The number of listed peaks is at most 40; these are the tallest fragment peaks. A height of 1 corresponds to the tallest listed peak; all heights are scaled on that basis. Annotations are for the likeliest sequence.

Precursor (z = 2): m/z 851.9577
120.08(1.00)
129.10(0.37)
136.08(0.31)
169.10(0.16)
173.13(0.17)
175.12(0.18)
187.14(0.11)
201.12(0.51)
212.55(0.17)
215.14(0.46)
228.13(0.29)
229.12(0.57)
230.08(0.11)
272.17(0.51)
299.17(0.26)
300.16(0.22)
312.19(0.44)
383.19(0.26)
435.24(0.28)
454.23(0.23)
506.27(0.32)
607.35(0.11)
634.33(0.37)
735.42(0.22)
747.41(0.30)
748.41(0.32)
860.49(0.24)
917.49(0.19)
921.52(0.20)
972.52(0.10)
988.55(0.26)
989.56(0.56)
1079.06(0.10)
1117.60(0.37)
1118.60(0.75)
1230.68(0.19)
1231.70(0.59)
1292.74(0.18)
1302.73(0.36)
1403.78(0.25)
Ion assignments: 136.08 [Y immonium] | 175.12 [y1] | 201.12 [a2] | 229.12 [b2] | 272.17 [y2] | 300.16 [b3] | 383.19 [b4-H2O] | 435.24 [y3] | 454.23 [b5-H2O] | 506.27 [y4] | 634.33 [y5] | 747.41 [y6] | 748.41 [y6 M+1] | 860.49 [y7] | 988.55 [y8] | 989.56 [y8 M+1] | 1117.60 [y9] | 1118.60 [y9 M+1] | 1230.68 [y10]
Rank 1: DLATALEQLLQAYPR selected as M+1, probability 0.90
PTMs: none; Elemental formula: C76H124N20O24; Matched intensity: 54%; Cleavages seen: 12 of 14; Protein match: BH3-interacting domain death agonist (BID, P55957); Location: 126-140

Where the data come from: The sample comes from Homo sapiens. Experimental condition: material: lung tissue; clinical group: adjacent non-malignant lung tissue; method: nanoLC-MS/MS, Q Exactive Plus, data-dependent, label-free. The digestion used trypsin. MS2 fragmentation method: HCD.